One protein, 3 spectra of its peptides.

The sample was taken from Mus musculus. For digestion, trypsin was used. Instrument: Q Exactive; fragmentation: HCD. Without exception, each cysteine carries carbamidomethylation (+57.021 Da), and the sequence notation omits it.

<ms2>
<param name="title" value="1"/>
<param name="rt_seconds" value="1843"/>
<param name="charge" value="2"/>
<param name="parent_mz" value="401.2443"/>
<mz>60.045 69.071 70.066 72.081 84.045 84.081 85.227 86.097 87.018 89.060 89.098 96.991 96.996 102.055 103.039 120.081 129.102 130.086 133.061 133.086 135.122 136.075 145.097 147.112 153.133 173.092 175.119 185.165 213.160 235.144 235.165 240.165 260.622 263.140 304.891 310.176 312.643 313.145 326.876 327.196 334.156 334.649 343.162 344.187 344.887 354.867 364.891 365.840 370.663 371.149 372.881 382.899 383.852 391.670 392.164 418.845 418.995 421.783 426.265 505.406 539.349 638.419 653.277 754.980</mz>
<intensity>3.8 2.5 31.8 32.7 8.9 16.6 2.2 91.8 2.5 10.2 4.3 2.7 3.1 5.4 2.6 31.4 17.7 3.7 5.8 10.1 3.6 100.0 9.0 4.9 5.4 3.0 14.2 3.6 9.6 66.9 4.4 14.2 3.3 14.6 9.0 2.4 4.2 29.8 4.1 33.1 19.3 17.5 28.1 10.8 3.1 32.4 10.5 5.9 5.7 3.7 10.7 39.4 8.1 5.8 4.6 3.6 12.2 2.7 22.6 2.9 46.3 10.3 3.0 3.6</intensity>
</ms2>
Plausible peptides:
1) YVIVSSK[+6.0201]	0.99
Annotation: 153.133: y1, 240.165: y2, 327.196: y3, 426.265: y4, 539.349: y5, 638.419: y6, 263.140: b2, 135.122: y1-H2O, 235.144: a2, 185.165: int. VI-CO, 213.160: int. VI, 60.045: immonium S, 72.081: immonium V, 86.097: immonium L/I, 136.075: immonium Y

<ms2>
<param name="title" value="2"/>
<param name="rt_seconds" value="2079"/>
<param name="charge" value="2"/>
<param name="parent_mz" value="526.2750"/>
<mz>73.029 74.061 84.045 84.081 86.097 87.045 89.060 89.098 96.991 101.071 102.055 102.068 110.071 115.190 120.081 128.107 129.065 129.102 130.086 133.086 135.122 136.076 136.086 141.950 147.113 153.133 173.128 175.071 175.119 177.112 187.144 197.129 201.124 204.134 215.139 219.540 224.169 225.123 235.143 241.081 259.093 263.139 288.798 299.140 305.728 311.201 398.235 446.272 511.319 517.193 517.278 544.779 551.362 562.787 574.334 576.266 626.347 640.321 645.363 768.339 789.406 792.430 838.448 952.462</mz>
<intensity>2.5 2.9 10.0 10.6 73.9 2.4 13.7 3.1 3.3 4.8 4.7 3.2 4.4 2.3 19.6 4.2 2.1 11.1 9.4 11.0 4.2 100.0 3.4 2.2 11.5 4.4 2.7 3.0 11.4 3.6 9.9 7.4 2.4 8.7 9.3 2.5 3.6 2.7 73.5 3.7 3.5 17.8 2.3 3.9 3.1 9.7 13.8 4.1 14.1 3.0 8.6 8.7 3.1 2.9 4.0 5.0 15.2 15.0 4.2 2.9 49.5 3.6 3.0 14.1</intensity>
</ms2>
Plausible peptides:
1) VYYDISSAK[+6.0201]	0.99
Annotation: 153.133: y1, 224.169: y2, 311.201: y3, 398.235: y4, 511.319: y5, 626.347: y6, 789.406: y7, 952.462: y8, 263.139: b2, 135.122: y1-H2O, 235.143: a2, 173.128: int. IS-CO, 175.071: int. SS, 201.124: int. IS, 86.097: immonium L/I, 136.076: immonium Y

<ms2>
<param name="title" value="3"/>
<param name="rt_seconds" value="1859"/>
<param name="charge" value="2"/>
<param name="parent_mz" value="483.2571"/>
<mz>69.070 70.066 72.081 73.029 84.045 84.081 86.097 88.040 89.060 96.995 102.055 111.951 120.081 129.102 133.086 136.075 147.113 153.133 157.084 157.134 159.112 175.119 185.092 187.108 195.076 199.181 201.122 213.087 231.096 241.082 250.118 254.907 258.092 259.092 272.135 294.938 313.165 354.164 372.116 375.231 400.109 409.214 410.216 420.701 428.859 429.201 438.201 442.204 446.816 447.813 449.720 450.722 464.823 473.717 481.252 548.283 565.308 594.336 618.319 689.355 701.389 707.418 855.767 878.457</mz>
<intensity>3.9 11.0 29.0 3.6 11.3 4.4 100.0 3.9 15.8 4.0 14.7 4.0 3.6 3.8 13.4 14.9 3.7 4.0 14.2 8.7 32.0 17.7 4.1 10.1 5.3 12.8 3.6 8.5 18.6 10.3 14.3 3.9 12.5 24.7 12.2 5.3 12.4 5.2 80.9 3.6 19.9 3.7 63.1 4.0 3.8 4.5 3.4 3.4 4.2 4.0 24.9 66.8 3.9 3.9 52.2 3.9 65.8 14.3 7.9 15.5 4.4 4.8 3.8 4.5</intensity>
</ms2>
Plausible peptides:
1) EEIIAPCK[+6.0201]	0.99
Annotation: 153.133: y1, 313.165: y2, 410.216: y3, 481.252: y4, 594.336: y5, 707.418: y6, 259.092: b2, 241.082: b2-H2O, 354.164: b3-H2O, 102.055: a1, 231.096: a2, 70.066: immonium P, 84.045: immonium E-H2O, 86.097: immonium L/I

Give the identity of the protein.
Rho-associated protein kinase 2 (Rock2, P70336).

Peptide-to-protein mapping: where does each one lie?
YVIVSSK (1174-1180), EEIIAPCK (1309-1316), VYYDISSAK (1317-1325).

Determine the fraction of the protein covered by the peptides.
Coverage: 24 of 1388 residues, 2%.